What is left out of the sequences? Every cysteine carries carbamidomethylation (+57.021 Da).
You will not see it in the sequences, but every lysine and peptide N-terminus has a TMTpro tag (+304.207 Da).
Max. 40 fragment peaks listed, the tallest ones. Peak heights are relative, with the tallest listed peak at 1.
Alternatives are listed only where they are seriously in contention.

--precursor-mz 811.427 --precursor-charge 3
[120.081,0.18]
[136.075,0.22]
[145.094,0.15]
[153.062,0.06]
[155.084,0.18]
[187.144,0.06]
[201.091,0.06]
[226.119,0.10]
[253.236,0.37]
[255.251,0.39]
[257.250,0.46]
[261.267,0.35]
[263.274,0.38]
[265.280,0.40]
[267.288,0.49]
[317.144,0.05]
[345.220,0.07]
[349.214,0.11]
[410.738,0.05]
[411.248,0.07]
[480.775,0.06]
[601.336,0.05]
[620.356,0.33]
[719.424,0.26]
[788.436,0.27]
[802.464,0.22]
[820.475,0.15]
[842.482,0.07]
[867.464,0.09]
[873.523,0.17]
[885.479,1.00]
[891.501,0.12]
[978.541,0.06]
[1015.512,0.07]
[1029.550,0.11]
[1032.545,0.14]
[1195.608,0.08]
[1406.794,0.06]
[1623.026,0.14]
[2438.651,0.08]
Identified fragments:
885.479	y9
1032.545	y10
1195.608	y11
620.356	b3
719.424	b4
820.475	b5
891.501	b6
978.541	b7
867.464	y9-18
1015.512	y10-17
802.464	b5-18
226.119	PGA internal
120.081	F immonium
136.075	Y immonium
Rank 1: SLDVTASSTAYFPPGATLSSR
Confidence: 0.90
Formula: C101[13C]7H171N25[15N]2O36; Share of listed intensity explained: 39%; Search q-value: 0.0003

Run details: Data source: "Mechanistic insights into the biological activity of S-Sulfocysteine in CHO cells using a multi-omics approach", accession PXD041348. This one is from Cricetulus griseus. Sample conditions: run type: fraction series; strain: CHO-K1 GS; material: cells; extract: tryptic peptides, high pH reversed-phase fraction; fraction: fraction 3. Proteins were cut into peptides with trypsin. These spectra were measured on timsTOF Pro.